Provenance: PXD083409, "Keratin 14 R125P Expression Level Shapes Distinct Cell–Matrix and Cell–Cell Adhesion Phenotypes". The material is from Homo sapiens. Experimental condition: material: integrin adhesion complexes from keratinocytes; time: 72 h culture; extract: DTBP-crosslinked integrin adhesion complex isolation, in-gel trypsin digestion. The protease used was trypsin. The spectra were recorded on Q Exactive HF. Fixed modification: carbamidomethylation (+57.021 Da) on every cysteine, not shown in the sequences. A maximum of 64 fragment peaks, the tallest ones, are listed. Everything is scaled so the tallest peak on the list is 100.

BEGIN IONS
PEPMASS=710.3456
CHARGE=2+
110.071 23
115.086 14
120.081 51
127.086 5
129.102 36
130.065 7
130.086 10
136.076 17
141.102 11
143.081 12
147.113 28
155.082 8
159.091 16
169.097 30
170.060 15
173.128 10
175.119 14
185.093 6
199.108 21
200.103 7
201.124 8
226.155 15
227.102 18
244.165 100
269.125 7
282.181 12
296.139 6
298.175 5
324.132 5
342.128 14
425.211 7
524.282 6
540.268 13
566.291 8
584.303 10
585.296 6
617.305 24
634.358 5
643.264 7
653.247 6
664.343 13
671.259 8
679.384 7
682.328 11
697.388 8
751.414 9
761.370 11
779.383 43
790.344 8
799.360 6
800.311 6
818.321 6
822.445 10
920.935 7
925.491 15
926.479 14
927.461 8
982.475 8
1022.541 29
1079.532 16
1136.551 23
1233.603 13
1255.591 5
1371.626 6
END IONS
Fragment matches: 617.305: y(11)++ | 1136.551: y(10)+ | 136.076: immonium Y | 1079.532: y(9)+ | 159.091: immonium W | 175.119: y(1)+ | 1233.603: y(11)+ | 540.268: y(9)++ | 822.445: y(7)+ | 751.414: y(6)+ | 982.475: y(8)+ | 425.211: y(3)+ | 524.282: y(4)+
Ranked matches: {"WPGPCANLVSYR": "secure"}
PTMs: only the fixed ones; Chemical formula: C64H94N18O17S; Monoisotopic mass: 1418.6765 Da; Bond coverage: 9 of 11; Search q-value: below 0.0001; From protein: Collagen alpha-1(XXVI) chain (COL26A1, Q96A83); Residues: 85-96; Measured neutral mass: 1418.677 Da